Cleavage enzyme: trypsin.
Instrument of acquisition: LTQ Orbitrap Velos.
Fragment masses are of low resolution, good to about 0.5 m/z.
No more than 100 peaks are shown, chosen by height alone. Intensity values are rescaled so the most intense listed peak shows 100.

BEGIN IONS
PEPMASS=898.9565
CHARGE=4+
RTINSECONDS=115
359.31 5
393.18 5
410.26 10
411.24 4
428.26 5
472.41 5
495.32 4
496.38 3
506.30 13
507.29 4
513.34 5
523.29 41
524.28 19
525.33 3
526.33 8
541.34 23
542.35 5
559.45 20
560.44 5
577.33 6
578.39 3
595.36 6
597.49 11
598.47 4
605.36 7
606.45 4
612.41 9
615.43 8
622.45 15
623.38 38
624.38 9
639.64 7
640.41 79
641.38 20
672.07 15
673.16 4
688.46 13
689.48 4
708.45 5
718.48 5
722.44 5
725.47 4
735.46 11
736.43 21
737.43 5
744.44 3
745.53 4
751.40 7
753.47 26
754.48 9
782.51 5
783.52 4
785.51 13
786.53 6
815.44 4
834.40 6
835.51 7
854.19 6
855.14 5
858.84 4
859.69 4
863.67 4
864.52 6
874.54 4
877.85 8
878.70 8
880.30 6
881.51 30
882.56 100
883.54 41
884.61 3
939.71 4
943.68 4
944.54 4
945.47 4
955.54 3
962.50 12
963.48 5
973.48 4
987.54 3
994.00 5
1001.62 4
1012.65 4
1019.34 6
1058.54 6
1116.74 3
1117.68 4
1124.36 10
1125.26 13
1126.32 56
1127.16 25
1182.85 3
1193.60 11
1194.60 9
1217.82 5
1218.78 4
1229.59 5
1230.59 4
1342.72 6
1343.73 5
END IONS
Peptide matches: {"ASQNTIEAFGPLLPEFLGGSADLAPSNLTLW[Trp->Kynurenin]SGSK": "35%"}
Neutral mass: 3591.797 Da
Fragment ions: 882.56 is y18++; 1126.32 is y22++; 672.07 is b13++; 962.50 is b9; 597.49 is y11++ or b6-H2O; 1193.60 is y11; 1194.60 is y11 isotope; 1342.72 is b13; 1019.34 is b10; 963.48 is b9 isotope; 1343.73 is b13 isotope; 1229.59 is b12; 815.44 is b8; 1230.59 is b12 isotope; 744.44 is b7